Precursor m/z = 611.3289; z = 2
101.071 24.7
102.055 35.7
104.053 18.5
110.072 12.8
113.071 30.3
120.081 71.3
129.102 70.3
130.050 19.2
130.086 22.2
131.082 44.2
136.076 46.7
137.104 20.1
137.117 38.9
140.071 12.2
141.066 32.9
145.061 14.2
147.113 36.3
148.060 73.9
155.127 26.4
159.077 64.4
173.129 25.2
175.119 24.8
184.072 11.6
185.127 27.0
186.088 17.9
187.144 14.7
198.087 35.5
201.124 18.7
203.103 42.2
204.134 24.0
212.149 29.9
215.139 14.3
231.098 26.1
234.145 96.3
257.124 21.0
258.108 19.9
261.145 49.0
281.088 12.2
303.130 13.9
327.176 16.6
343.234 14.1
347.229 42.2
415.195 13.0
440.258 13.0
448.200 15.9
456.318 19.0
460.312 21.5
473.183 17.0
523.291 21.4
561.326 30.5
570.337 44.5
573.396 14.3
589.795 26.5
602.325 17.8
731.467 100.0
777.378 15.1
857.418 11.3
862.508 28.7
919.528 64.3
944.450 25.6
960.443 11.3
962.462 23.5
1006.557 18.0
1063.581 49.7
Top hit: GTGSGMGTLLLSK
Reliability: 0.50
Alternative assignments: GTGSGMGTLLISK [0.50]
These differ only by I and L, which have the same mass.
Ions assigned for the first candidate:
m/z 147.11: y1
m/z 234.15: y2
m/z 347.23: y3
m/z 460.31: y4
m/z 573.40: y5
m/z 731.47: y7
m/z 862.51: y8
m/z 919.53: y9
m/z 1006.56: y10
m/z 1063.58: y11
m/z 159.08: b2
m/z 303.13: b4
m/z 129.10: y1-H2O
m/z 130.09: y1-NH3
m/z 523.29: y11-H2O²⁺
m/z 141.07: b2-H2O
m/z 198.09: b3-H2O
m/z 473.18: b6-H2O
m/z 857.42: b10-H2O
m/z 131.08: a2
m/z 602.33: prec-H2O²⁺
m/z 145.06: int GS
m/z 173.13: int LS-CO
m/z 187.14: int TL-CO
m/z 201.12: int LS
m/z 215.14: int TL
m/z 104.05: imm M

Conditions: The specimen is from Homo sapiens. Sample details: material: cells; strain: 143B.TK- and its rho0 derivative (mixed); method: SILAC labelling, Q Exactive; silac mix: rho0 cells versus parental 143B.TK- cells. For these spectra the fragmentation method was HCD.